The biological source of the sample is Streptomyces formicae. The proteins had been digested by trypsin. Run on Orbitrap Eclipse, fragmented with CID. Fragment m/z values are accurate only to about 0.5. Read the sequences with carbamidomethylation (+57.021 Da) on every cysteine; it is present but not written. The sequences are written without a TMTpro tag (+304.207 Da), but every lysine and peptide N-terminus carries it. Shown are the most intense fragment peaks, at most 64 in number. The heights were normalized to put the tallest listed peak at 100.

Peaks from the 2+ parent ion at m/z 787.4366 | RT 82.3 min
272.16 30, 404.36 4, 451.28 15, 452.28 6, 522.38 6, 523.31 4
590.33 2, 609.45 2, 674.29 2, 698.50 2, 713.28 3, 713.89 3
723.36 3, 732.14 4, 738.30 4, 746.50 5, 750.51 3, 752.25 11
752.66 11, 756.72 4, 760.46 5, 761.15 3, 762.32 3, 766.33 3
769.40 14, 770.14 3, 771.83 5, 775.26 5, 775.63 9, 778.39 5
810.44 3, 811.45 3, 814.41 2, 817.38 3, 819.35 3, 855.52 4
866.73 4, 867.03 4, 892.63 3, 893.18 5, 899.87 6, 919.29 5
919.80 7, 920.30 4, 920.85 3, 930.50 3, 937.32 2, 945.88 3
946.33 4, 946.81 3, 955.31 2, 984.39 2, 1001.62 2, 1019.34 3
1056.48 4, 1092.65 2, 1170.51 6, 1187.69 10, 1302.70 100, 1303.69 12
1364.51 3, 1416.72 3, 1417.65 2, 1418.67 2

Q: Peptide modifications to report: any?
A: Modifications to report: none.

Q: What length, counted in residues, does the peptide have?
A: Peptide length = 12 residues.

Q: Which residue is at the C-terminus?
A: Arginine, i.e. R.

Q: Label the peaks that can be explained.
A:
mz,ion
272.16,y2
814.41,y8
1170.51,y11
404.36,b1
590.33,b2
760.46,b4
817.38,b5
930.50,b6
1001.62,b7
1187.69,b9
1302.70,b10
778.39,p-18^2+
1303.69,b10 iso1

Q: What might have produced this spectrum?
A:
#1 VWGIGLAADDPR	near certain

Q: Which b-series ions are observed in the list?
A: b1, b2, b4, b5, b6, b7, b9 and b10.

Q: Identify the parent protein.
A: GTP cyclohydrolase II (KY5_5821c, A0A291QGK2), residues 158 to 169.

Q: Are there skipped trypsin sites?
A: No site was missed.

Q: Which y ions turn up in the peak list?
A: y2, y8 and y11.